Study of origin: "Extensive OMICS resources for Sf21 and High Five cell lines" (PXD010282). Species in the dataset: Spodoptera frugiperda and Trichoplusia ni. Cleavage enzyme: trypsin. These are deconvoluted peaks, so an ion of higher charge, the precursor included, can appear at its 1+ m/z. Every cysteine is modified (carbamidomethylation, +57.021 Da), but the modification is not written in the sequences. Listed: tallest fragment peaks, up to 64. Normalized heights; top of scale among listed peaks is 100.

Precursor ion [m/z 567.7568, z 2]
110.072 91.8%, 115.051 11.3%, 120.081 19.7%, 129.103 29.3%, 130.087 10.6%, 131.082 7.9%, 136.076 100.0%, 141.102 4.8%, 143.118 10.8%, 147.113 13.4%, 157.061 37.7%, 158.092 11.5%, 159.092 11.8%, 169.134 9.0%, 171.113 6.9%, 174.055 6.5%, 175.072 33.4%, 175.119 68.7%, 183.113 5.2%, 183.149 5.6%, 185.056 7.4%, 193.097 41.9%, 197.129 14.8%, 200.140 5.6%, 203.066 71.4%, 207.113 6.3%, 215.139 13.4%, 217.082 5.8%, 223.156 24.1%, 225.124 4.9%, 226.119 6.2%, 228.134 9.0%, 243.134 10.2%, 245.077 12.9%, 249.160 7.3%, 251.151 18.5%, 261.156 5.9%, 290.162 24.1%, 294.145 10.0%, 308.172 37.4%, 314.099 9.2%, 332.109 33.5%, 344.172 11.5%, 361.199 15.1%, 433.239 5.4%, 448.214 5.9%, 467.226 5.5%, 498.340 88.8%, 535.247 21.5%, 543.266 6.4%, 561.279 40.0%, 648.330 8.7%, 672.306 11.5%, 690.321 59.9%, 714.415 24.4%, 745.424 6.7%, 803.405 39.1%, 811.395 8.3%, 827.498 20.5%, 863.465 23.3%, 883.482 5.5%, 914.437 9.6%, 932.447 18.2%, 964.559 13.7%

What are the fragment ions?
175.12 (y1 +R); 361.20 (y2 +W); 561.28 (y4 +EA); 690.32 (y5 +E); 803.41 (y6 +L); 932.45 (y7 +E); 203.07 (b2 +SD); 332.11 (b3 +E); 158.09 (y1-NH3); 344.17 (y2-NH3); 543.27 (y4-H2O); 672.31 (y5-H2O); 914.44 (y7-H2O); 185.06 (b2-H2O); 314.10 (b3-H2O); 175.07 (a2); 159.09 (imm(W))

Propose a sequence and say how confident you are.
SDELEEAWR
Chance of being right: 0.99

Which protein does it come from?
Glucose-6-phosphate 1-dehydrogenase (LOC118273666, A0A9R0DBD5, Spodoptera frugiperda), residues 434 to 442 (other genes whose proteins hold it: 1).